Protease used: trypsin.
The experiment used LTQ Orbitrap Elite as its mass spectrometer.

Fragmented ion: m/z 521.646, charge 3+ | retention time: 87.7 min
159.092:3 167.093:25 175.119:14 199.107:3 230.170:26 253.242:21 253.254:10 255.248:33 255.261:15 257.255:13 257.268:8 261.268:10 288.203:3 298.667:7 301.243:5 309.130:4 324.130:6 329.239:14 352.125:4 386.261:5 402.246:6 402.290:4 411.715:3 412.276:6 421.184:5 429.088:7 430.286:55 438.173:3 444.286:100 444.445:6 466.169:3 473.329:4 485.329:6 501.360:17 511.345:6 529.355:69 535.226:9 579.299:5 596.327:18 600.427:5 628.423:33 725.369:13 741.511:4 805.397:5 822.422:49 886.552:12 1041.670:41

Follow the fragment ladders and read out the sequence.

The precursor at m/z 521.646 with charge 3+ has a neutral mass of 1561.916 Da.

From the C-terminus, the y series, with water plus one proton (19.018) as its origin:
y1 175.119: +156.101 = R
y2 288.203: +113.084 = L/I
y3 402.246: +114.043 = N
y4 596.327: +194.081 = H(+57.02)
y5 725.369: +129.042 = E
y6 822.422: +97.053 = P
Last y ion to whole peptide (MH+): 740.50 = an unassigned stretch

From a start of one proton (1.007), the b ions read from the N-terminal end:
b1 329.239: +328.232 = V with the terminal +229.16
b2 430.286: +101.047 = T
b3 529.355: +99.069 = V
b4 628.423: +99.068 = V
b5 741.511: +113.088 = L/I

The sequence assigned to this spectrum is [+229.1629]-VTVVIPEH[+57.0215]NLR, and its computed mass is 1561.914 Da. The ladders do not distinguish L from I.

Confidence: probable, 90%
Annotation: 175.119: y1, 288.203: y2, 402.246: y3, 596.327: y4, 298.667: y4++, 725.369: y5, 822.422: y6, 411.715: y6++, 329.239: b1, 430.286: b2, 529.355: b3, 628.423: b4, 741.511: b5, 579.299: y4-NH3, 805.397: y6-NH3, 412.276: b2-H2O, 511.345: b3-H2O, 301.243: a1, 402.290: a2, 501.360: a3, 600.427: a4, 309.130: int. H[+57.0215]N, 324.130: int. EH[+57.0215], 421.184: int. PEH[+57.0215], 438.173: int. EH[+57.0215]N, 535.226: int. PEH[+57.0215]N, 230.170: tag ion